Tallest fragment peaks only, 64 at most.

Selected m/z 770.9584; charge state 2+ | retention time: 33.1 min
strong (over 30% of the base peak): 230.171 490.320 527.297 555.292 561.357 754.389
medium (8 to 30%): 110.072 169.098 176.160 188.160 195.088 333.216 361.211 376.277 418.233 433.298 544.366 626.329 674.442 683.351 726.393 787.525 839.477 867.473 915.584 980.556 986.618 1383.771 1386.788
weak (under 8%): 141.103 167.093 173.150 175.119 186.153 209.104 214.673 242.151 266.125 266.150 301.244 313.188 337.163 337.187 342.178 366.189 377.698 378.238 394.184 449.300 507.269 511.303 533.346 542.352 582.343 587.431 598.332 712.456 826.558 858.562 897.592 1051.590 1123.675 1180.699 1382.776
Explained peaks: 230.171 [cleaved tag] | 754.389 [b6] | 555.292 [b3] | 561.357 [y4] | 527.297 [a3] | 490.320 [y3] | 418.233 [b2] | 683.351 [b5] | 674.442 [y5] | 867.473 [b7] | 726.393 [a6] | 915.584 [y8] | 361.211 [b1] | 333.216 [a1] | 986.618 [y9] | 376.277 [y1] | 626.329 [b4] | 433.298 [y2] | 839.477 [a7] | 980.556 [b8] | 195.088 [int(GH)] | 787.525 [y6] | 110.072 [immonium H] | 598.332 [a4] | 582.343 [y11-NH3++] | 858.562 [y7] | 266.125 [int(GHA)] | 1051.590 [b9] | 377.698 [b6++] | 167.093 [int(GH-CO)] | 209.104 [int(HA)] | 1180.699 [y11] | 313.188 [int(AGAI)] | 337.163 [int(HAGA)] | 1123.675 [y10] | 242.151 [int(GAI)]
Peptide call: [TMT6plex]-MGHAGAIIAGGK[TMT6plex] - 99%
Modifications: a TMT 6/10/11-plex tag on the N-terminus and a TMT 6/10/11-plex tag on K12; Elemental formula: C62[13C]8H119N17[15N]2O17S; Monoisotopic mass: 1539.8961 Da; Precursor error: +4.0 ppm; Matched intensity: 81%; Bond coverage: 11 of 11; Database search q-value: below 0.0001; Stretches of unproven order: none

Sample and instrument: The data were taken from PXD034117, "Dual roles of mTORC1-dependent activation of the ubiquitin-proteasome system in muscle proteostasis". The sample analysed here came from Mus musculus. The sample: material: skeletal muscle. Digest: trypsin. These spectra were measured on Q Exactive HF.